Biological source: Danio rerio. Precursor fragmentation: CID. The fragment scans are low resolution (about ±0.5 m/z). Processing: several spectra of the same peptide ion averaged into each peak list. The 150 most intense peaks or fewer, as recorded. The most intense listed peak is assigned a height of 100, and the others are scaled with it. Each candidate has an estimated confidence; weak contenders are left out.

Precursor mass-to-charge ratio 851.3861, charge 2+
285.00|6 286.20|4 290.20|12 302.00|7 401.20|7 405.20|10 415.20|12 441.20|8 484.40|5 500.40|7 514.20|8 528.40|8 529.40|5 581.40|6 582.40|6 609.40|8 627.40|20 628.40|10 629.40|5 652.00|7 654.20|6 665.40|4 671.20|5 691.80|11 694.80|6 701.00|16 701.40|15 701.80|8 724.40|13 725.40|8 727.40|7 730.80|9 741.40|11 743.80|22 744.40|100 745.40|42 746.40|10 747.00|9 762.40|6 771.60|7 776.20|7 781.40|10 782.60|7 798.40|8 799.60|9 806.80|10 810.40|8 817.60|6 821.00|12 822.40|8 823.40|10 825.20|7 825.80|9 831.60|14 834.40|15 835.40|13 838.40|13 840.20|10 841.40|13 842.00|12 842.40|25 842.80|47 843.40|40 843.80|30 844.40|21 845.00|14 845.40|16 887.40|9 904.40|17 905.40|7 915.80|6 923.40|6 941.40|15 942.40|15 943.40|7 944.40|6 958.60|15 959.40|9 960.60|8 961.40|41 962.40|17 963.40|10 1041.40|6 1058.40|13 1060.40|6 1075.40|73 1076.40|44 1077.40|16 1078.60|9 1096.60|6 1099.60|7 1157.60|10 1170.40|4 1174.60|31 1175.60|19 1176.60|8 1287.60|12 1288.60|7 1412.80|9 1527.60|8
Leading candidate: WDLLVNGC[+57.0215]PNQDDR
P(correct): 99%
Modified residues: carbamidomethylation on C8; Theoretical neutral mass: 1700.7577 Da; Bonds covered: 10 of 13; Order not fixed by the main ion series: W1-D2, P9-Q11
Annotated peaks: 290.20: y_2 | 405.20: y_3 | 415.20: b_3 | 500.40: a_4 | 528.40: b_4 | 609.40: b_5-H2O | 627.40: b_5 | 628.40: b_5 M+1 | 701.00: y_12^2 | 724.40: b_6-NH3 | 725.40: b_6-NH3 M+1 | 727.40: y_6-NH3 | 741.40: b_6 | 744.40: y_6 | 745.40: y_6 M+1 | 781.40: b_7-NH3 | 798.40: b_7 | 842.80: parent-H2O^2 | 887.40: y_7-NH3 | 904.40: y_7 | 905.40: y_7 M+1 | 941.40: b_8-NH3 | 958.60: b_8 | 959.40: b_8 M+1 | 961.40: y_8 | 962.40: y_8 M+1 | 1058.40: y_9-NH3 | 1075.40: y_9 | 1076.40: y_9 M+1 | 1174.60: y_10 | 1175.60: y_10 M+1 | 1287.60: y_11 | 1288.60: y_11 M+1 | 1412.80: b_12 | 1527.60: b_13